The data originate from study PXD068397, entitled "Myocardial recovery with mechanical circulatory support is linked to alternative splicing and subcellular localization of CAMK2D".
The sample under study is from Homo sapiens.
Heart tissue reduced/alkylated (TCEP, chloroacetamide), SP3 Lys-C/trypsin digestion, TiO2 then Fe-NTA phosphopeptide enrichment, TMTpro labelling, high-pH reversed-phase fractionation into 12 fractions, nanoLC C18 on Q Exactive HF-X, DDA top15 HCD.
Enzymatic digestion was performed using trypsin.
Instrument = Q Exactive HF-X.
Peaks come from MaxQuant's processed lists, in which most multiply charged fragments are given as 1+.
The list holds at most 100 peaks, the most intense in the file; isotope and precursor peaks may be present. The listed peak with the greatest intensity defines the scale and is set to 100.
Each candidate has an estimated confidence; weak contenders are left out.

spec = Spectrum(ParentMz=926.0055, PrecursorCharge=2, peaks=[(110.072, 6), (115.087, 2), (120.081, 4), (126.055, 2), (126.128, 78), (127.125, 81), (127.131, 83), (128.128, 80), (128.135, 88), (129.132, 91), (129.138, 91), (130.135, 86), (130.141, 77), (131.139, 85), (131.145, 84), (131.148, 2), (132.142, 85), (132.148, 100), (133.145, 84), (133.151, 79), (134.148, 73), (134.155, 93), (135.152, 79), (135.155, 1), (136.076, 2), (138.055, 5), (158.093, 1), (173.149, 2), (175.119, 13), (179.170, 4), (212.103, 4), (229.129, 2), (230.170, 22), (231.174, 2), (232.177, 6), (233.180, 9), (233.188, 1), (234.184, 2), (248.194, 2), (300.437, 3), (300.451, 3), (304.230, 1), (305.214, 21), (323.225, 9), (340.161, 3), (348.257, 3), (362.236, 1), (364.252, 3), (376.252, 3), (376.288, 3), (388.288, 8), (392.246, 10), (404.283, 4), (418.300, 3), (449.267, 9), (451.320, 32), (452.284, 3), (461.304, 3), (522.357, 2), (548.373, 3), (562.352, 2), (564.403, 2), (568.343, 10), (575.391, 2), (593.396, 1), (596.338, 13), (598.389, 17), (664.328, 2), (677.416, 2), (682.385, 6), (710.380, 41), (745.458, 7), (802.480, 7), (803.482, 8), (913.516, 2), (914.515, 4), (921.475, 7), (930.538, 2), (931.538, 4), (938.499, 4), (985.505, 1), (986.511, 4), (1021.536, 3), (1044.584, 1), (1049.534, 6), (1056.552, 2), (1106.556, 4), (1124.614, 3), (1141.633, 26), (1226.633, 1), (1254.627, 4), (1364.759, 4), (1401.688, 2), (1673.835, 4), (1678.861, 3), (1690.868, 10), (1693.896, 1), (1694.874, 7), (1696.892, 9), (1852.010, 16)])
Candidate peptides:
1) [TMTpro]-SGFNPNQGFFK[TMTpro] (0.99)
PTMs: a TMTpro tag on the N-terminus and a TMTpro tag on K11
Chemical formula: C74[13C]14H129N17[15N]4O22
Calculated monoisotopic mass: 1849.9972 Da
Precursor mass error: -0.4 ppm
Share of listed intensity explained: 88%
Bond coverage: 10 of 10
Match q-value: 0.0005
Protein match: Ubiquitin-protein ligase E3C (UBE3C, Q15386)
Measured neutral mass: 1849.996 Da
Labelled peaks: 451.320 [y1], 598.389 [y2], 745.458 [y3], 802.480 [y4], 930.538 [y5], 1044.584 [y6], 1141.633 [y7], 392.246 [b1], 449.267 [b2], 596.338 [b3], 710.380 [b4], 921.475 [b6], 1049.534 [b7], 1106.556 [b8], 913.516 [y5-NH3], 1124.614 [y7-NH3], 364.252 [a1], 568.343 [a3], 682.385 [a4], 1021.536 [a7], 212.103 [internal-NP], 340.161 [internal-PNQ], 120.081 [imm F], 305.214 [whole tag], 126.128 [tag reporter], 127.125 [tag reporter], 127.131 [tag reporter], 128.128 [tag reporter], 128.135 [tag reporter], 129.132 [tag reporter], 129.138 [tag reporter], 130.135 [tag reporter], 130.141 [tag reporter], 131.139 [tag reporter], 131.145 [tag reporter], 131.148 [tag reporter], 132.142 [tag reporter], 132.148 [tag reporter], 133.145 [tag reporter], 133.151 [tag reporter], 134.148 [tag reporter], 134.155 [tag reporter], 135.152 [tag reporter], 135.155 [tag reporter]